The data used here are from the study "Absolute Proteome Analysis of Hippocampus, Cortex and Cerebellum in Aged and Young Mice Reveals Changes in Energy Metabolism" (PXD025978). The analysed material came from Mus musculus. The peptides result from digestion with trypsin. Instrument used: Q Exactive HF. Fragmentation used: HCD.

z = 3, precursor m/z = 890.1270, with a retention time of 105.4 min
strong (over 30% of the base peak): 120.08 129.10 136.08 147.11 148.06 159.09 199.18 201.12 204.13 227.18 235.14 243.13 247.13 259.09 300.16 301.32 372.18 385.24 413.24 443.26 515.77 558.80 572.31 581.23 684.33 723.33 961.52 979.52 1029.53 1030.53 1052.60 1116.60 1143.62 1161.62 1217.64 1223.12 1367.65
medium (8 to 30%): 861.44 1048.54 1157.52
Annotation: 147.11 = y1 | 204.13 = y2 | 1116.60 = y10 | 558.80 = y10++ | 1217.64 = y11 | 129.10 = y1-H2O | 1052.60 = y10-CH4SO | 1030.53 = y20-H2O++ | 235.14 = a2 | 120.08 = imm(F) | 136.08 = imm(Y) | 159.09 = imm(W)
ID: YVWAATAGGVFQSITPVEIDM[Oxidation]IVGK (tentative)